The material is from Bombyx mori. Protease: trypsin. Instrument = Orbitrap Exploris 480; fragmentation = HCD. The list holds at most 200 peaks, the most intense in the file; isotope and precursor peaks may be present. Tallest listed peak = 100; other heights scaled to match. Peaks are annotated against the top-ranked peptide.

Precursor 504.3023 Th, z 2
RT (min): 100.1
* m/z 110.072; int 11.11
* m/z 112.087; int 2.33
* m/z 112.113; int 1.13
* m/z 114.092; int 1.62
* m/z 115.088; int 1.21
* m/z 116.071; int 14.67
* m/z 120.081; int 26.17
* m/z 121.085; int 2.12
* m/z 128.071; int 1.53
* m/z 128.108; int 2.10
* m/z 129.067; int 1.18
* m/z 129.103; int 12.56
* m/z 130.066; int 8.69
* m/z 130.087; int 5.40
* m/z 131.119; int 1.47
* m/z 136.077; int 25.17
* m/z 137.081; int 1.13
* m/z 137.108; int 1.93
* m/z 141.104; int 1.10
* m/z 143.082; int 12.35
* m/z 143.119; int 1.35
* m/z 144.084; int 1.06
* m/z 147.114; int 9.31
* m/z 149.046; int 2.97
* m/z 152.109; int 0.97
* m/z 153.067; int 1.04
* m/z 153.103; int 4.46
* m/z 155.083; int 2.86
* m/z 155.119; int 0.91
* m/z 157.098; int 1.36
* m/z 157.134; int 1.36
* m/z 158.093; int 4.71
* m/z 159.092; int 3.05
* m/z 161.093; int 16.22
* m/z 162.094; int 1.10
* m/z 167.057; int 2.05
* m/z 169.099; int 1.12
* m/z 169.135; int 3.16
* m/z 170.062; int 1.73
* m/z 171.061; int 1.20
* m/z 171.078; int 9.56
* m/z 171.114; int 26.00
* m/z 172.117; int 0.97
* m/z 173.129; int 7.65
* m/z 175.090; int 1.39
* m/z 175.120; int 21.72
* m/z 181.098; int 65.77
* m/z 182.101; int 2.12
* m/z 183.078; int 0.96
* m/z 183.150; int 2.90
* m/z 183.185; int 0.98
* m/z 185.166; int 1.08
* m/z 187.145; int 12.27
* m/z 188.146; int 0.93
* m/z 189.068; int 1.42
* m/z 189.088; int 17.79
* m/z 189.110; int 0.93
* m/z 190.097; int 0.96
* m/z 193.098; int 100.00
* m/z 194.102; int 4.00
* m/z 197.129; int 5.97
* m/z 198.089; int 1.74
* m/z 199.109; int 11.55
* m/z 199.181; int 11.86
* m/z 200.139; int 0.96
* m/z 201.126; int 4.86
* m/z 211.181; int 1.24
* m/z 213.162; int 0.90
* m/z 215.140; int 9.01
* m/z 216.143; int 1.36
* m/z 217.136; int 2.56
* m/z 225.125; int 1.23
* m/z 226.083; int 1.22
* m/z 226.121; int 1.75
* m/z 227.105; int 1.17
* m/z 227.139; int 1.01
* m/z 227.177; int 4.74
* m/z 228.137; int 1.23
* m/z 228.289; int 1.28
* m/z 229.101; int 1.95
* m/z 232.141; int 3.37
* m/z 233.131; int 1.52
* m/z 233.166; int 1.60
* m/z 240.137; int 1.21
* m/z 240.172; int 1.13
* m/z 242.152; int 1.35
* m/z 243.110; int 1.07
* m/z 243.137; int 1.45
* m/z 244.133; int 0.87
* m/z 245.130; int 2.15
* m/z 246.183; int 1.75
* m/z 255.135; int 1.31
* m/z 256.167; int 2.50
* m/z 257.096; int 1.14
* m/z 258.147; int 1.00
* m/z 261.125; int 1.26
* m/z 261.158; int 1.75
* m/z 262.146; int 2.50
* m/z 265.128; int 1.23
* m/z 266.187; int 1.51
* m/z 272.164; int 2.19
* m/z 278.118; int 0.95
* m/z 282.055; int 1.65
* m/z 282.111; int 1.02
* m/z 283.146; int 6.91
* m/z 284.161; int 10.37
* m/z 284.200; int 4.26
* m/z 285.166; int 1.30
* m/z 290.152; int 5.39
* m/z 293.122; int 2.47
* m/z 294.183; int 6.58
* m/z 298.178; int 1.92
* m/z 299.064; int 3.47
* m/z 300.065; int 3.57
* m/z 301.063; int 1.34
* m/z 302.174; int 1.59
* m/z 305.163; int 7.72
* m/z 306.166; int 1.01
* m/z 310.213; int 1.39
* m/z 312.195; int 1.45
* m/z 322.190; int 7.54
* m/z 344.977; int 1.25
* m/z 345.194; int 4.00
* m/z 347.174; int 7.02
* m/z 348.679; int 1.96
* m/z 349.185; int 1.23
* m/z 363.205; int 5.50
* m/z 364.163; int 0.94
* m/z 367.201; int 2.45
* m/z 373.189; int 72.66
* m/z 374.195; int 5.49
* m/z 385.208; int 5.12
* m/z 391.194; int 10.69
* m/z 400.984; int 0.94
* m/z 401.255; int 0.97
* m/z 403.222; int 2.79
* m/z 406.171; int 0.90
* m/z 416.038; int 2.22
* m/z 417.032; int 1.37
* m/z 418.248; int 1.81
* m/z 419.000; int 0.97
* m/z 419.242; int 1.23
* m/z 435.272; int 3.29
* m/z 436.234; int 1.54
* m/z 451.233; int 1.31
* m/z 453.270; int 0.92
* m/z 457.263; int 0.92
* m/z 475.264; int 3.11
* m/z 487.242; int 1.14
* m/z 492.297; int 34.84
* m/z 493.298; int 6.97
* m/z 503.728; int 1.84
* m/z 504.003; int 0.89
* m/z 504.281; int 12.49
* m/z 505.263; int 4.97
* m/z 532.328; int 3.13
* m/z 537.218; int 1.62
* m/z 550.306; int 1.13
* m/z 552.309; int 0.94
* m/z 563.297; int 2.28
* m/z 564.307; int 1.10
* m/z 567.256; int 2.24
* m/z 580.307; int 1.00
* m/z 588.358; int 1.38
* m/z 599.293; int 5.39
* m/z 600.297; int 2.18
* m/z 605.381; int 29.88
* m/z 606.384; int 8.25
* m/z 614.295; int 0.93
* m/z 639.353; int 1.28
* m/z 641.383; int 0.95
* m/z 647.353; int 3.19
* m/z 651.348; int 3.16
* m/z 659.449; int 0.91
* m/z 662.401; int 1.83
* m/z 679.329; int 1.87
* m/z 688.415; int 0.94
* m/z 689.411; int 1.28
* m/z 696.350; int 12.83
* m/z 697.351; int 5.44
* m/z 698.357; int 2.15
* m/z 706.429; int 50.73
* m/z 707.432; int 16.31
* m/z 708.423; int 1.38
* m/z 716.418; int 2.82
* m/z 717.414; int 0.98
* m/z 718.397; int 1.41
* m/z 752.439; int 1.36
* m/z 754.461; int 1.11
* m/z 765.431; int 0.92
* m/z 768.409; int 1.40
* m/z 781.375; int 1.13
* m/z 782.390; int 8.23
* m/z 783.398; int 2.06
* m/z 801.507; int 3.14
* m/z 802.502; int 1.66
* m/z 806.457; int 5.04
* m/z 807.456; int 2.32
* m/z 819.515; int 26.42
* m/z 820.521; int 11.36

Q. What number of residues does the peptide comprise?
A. 9 residues long.

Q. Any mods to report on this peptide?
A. Nope.

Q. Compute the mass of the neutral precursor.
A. It comes to 1006.590 Da, via (m/z − 1.00728) × 2.

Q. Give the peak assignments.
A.
y1 +R 175.120
y2 +F 322.190
y3 +L 435.272
y4 +G 492.297
y5 +L 605.381
y6 +T 706.429
y7 +L 819.515
b2 +ST 189.088
b3 +L 302.174
b4 +T 403.222
y1-NH3 158.093
y2-NH3 305.163
y3-NH3 418.248
y5-NH3 588.358
y6-H2O 688.415
y7-H2O 801.507
y7-H2O^2 401.255
b2-H2O 171.078
b3-H2O 284.161
b4-H2O 385.208
a2 161.093
int. TLG 272.164
int. LGL 284.200
Imm-R-NH3 112.087
Imm-F 120.081
Imm-F iso1 121.085
a2 iso1 162.094
b3-H2O iso1 285.166
y2-NH3 iso1 306.166
y4 iso1 493.298
y5 iso1 606.384
y6 iso1 707.432
y7 iso1 820.521

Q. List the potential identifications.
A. STLTLGLFR
Assignment confidence: firm, 99%

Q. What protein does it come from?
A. ABC-type glutathione-S-conjugate transporter (A0A8R2R182), residues 1394 to 1402 (shared; other genes: 10).

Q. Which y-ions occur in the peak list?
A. y1, y2, y3, y4, y5, y6 and y7.